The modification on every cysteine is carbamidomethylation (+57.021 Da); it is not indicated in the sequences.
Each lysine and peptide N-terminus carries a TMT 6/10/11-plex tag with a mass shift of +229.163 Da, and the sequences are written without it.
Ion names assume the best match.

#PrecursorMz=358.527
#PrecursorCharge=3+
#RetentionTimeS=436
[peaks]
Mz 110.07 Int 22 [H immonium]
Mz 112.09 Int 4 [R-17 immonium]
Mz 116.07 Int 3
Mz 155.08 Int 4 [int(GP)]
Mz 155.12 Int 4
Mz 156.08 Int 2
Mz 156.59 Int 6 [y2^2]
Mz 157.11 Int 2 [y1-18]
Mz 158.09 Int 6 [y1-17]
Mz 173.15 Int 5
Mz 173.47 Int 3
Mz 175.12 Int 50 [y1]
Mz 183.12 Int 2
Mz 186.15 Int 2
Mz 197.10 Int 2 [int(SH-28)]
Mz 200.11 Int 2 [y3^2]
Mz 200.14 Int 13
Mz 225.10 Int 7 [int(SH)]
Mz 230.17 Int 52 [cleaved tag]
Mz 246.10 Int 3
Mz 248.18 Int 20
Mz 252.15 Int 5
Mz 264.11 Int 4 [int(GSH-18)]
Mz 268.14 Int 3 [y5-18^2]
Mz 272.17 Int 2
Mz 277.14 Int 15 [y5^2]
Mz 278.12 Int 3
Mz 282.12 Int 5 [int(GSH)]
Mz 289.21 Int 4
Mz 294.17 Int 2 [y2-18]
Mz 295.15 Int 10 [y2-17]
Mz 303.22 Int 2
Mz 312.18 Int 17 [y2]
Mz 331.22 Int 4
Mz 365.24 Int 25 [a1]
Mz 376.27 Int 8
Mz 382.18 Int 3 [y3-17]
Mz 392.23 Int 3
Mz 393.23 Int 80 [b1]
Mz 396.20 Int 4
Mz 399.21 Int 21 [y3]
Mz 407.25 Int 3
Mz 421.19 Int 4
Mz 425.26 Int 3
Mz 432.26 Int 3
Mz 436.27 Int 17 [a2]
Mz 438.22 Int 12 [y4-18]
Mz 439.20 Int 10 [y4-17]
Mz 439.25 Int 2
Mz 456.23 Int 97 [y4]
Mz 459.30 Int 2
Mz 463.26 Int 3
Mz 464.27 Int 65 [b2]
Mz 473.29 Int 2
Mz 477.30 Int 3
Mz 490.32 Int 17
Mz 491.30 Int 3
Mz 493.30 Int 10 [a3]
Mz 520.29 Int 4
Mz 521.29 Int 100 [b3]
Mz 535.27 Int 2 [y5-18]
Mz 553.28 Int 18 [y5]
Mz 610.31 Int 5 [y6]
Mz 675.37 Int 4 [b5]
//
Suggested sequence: YAGPGSHR
Estimated confidence: 99%
Also possible: none close
PTMs: only the fixed ones | Molecular formula: C44[13C]4H73N14[15N]O13 | Bond coverage: 7 of 7 | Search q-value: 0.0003 | From protein: alpha-glucosidase (CTHT_0031850, G0S4V9) | Protein positions: 384-391 | Taxon: Chaetomium thermophilum | Neutral mass: 1072.559 Da | Stretches of unproven order: none

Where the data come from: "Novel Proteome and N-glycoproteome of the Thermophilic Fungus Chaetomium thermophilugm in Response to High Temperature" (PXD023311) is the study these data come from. The sample was taken from Thermochaetoides thermophila. Sample details: strain: CGMCC 3.17990; material: mycelium; medium: CCM medium; time: 3 days growth; temperature: 30, 50 and 55 °C mixed in one TMT set; fraction: 13. enzyme=trypsin. Instrument and fragmentation method: Q Exactive Plus, HCD.